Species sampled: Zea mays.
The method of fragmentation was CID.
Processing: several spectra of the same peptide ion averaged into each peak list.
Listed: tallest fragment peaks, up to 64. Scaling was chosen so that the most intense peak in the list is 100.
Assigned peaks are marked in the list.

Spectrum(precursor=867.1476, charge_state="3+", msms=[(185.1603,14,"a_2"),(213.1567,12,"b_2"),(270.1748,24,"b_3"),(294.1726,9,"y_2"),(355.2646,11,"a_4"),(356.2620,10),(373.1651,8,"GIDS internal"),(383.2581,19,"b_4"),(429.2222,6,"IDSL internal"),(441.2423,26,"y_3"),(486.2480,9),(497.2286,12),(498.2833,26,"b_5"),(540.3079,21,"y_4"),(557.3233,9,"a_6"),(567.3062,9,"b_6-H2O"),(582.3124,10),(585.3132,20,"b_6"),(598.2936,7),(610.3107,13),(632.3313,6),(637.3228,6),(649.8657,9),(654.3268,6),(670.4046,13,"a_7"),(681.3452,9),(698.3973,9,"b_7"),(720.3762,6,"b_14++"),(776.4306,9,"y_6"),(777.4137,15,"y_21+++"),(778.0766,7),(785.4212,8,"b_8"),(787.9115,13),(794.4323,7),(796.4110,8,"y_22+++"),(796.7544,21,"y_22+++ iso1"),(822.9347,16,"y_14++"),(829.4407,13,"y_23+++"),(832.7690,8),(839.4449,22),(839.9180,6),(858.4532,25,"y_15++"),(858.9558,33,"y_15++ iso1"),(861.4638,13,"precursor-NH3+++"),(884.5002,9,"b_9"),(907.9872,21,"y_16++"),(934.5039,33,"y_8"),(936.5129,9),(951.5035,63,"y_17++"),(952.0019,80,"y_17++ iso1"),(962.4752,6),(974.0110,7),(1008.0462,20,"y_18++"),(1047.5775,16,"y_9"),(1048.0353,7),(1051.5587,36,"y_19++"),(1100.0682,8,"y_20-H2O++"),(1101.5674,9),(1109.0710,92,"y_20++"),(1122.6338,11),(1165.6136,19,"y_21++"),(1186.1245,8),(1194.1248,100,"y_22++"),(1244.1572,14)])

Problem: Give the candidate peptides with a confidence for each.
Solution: LVGIDSLSVAAFEHLISAHVVFFK
P(correct): 0.99
Close rivals: none